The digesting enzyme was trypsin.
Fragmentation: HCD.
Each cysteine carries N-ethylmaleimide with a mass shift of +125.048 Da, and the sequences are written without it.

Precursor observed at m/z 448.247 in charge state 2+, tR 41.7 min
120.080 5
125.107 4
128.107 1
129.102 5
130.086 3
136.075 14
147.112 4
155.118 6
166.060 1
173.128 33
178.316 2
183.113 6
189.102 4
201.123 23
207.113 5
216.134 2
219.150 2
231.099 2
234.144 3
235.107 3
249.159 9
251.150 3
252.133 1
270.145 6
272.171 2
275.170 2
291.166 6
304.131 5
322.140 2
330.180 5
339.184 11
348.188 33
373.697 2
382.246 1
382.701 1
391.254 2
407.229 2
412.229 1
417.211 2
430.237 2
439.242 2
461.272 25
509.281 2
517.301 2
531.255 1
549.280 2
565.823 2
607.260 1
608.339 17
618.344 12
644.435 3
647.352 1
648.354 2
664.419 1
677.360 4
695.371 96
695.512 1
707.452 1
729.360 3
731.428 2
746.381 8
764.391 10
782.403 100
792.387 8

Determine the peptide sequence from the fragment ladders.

Neutral mass 894.479 Da (precursor m/z 448.247, 2+).

Beginning at water plus a proton (19.018), read the y ions from the C-terminus:
y1 147.112: +128.094 = K
y2 234.144: +87.032 = S
y3 291.166: +57.022 = G
y4 348.188: +57.022 = G
y5 461.272: +113.084 = L/I
y6 608.339: +147.067 = F
y7 695.371: +87.032 = S
y8 782.403: +87.032 = S
Last y ion to whole peptide (MH+): 113.08 = L/I

With a calculated mass of 894.481 Da, LSSFLGGSK is the matched peptide. Telling L from I takes more than these masses.

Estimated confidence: 99%
Assignments:
120.080,F immonium
129.102,y1-H2O
130.086,y1-NH3
147.112,y1
173.128,a2
183.113,b2-H2O
201.123,b2
207.113,int. SF-CO
216.134,y2-H2O
234.144,y2
235.107,int. SF
270.145,b3-H2O
291.166,y3
304.131,int. SSF-H2O
322.140,int. SSF
330.180,y4-H2O
339.184,y7-H2O(2+)
348.188,y4
382.701,y8-H2O(2+)
417.211,b4-H2O
439.242,p-H2O(2+)
461.272,y5
608.339,y6
677.360,y7-H2O
695.371,y7
764.391,y8-H2O
782.403,y8